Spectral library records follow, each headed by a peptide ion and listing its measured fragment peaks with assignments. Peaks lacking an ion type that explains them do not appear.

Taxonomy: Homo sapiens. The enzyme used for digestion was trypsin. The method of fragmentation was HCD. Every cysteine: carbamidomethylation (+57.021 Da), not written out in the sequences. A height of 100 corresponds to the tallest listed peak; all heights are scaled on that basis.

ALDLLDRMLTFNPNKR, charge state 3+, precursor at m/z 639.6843
120.081 40 imm F
157.134 75 a2
175.119 18 y1
185.128 33 b2
201.123 7 internal LD-CO
229.118 7 internal LD
300.154 31 b3
413.240 6 b4
514.313 28 y4
628.352 7 y5
696.365 9 y11++
752.911 32 y12++
775.420 8 y6
800.931 7 y13-NH3++
857.958 5 y14-H2O++
866.962 100 y14++
Confidence: 99%

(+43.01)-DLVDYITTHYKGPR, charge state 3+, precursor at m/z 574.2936
131.045 16 a1
136.076 67 imm Y
159.040 22 b1
175.119 16 y1
187.143 5 internal IT-CO
215.103 6 internal VD
215.138 13 internal IT
239.114 16 internal TH
244.129 10 a2
251.103 57 internal DY-CO
272.124 56 b2
272.170 6 y2
279.097 45 internal DY
301.128 5 internal HY
328.187 7 internal LVD
329.193 33 y3
378.167 19 internal VDY
379.206 22 y6++
429.732 12 y7++
457.291 23 y4
480.254 26 y8++
536.800 20 y9++
618.333 21 y10++
618.831 23 y10++ M+1
620.350 38 y5
675.840 25 y11++
757.408 47 y6
858.459 49 y7
959.506 100 y8
1072.595 18 y9
Confidence: 99%